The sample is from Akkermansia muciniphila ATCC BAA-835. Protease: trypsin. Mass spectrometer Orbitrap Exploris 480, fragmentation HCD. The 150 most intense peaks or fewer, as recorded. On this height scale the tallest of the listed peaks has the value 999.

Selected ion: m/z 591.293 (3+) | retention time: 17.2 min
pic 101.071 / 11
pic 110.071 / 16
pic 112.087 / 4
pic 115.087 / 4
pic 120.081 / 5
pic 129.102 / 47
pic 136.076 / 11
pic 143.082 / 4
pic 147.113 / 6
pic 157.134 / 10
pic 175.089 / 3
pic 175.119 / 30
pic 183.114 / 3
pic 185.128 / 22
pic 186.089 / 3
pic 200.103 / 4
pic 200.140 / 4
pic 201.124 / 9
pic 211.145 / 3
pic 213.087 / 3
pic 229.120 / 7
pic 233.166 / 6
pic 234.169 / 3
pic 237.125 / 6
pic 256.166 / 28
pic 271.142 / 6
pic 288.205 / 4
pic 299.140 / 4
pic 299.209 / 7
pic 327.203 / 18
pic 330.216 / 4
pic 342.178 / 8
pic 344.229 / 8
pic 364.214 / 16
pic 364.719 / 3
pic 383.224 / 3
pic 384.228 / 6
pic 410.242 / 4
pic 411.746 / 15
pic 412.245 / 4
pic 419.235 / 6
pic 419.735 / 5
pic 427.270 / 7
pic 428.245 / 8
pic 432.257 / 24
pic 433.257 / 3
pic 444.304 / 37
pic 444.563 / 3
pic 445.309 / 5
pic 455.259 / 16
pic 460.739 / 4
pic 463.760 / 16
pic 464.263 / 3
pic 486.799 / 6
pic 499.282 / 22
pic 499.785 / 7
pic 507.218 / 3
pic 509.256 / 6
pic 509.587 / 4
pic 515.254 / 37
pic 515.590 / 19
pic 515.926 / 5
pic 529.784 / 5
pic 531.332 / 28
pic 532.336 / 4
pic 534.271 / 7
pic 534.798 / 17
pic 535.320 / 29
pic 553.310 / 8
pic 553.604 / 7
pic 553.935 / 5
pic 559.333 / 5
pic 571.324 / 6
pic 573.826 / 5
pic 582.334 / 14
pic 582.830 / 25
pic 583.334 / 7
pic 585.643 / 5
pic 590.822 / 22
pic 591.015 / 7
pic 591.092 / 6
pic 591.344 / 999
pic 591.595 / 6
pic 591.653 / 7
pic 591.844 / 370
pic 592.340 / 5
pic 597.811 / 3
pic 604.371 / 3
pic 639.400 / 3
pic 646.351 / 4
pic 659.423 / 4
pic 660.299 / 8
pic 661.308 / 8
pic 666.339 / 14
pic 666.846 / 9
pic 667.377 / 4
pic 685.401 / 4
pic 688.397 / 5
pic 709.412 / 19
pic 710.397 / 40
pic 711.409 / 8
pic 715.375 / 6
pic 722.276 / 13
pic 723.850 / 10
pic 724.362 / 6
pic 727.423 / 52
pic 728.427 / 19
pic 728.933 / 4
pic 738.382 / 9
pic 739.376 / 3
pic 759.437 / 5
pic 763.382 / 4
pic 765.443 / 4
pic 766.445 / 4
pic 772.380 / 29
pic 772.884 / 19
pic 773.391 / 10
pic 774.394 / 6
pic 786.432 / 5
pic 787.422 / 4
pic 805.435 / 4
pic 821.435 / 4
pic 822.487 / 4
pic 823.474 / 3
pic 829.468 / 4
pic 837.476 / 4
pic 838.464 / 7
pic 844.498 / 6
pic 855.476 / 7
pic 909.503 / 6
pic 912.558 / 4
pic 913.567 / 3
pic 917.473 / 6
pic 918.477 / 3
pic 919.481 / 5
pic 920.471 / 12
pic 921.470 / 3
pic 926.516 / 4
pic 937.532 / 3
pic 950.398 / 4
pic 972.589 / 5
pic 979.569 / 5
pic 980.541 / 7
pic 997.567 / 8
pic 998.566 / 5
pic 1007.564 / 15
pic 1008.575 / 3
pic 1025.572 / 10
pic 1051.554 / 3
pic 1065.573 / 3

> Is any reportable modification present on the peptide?
Nope.

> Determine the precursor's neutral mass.
Mass (neutral) 1770.857 Da, computed as (m/z − 1.00728) × 3.

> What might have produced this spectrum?
LDPDHEQDYKVGLSR
Probability: 0.99
Next best: none in contention

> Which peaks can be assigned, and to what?
immonium Q	101.071
immonium H	110.071
immonium R-17	112.087
immonium Y	136.076
y1	175.119
a2	201.124
b2	229.120
y6^2	330.216
y7^2	411.746
y7^2 M+1	412.245
y4	432.257
y4 M+1	433.257
y8-17^2	460.739
y13^3	515.254
y13^3 M+1	515.590
y13^3 M+2	515.926
y5	531.332
y5 M+1	532.336
y10^2	597.811
y6	659.423
y11^2	666.339
y11^2 M+1	666.846
internal PDHEQD	722.276
y12^2	723.850
y13-18^2	763.382
y13^2	772.380
y13^2 M+1	772.884
y13^2 M+2	773.391
y7	822.487
y8-17	920.471
y8-17 M+1	921.470
b8	950.398
y9	1065.573